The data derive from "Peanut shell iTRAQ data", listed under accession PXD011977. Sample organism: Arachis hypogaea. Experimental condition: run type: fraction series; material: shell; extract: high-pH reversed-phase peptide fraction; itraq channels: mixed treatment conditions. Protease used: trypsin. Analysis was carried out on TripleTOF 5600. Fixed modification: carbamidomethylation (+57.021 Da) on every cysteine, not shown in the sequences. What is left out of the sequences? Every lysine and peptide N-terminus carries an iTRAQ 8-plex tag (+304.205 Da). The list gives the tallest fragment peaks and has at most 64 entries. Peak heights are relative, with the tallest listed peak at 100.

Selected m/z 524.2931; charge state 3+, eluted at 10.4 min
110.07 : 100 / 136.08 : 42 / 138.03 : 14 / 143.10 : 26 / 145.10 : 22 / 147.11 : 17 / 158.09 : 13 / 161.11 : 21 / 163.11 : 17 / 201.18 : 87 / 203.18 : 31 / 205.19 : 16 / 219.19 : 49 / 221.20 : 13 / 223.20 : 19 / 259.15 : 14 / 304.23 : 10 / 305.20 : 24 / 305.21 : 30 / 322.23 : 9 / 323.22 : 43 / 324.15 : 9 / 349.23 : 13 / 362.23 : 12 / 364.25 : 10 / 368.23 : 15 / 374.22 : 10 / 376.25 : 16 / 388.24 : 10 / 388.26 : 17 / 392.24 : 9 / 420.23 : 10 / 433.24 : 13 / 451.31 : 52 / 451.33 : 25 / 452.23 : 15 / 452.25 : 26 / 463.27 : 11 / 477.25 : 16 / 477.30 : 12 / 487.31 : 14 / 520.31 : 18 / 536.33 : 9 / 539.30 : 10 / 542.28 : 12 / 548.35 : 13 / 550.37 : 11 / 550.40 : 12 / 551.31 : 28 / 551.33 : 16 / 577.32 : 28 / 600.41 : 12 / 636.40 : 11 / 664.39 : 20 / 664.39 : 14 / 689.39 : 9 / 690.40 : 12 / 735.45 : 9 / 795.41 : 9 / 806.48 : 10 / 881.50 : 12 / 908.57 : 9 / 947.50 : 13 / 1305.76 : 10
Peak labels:
- y4, 539.30
- y8, 881.50
- b1, 392.24
- b3, 520.31
- b4, 577.32
- b5, 690.40
- y1-NH3, 158.09
- a1, 364.25
- Imm-H, 110.07
Peptide call: SAGGIGVSVHNIR
Reliability: 90%
Mods: only the fixed ones
Elemental formula: C60[13C]7H115N22[15N]O20
Theoretical neutral mass: 1569.8894 Da
Precursor error: -20.3 ppm
Intensity explained: 17%
Observed mass: 1569.857 Da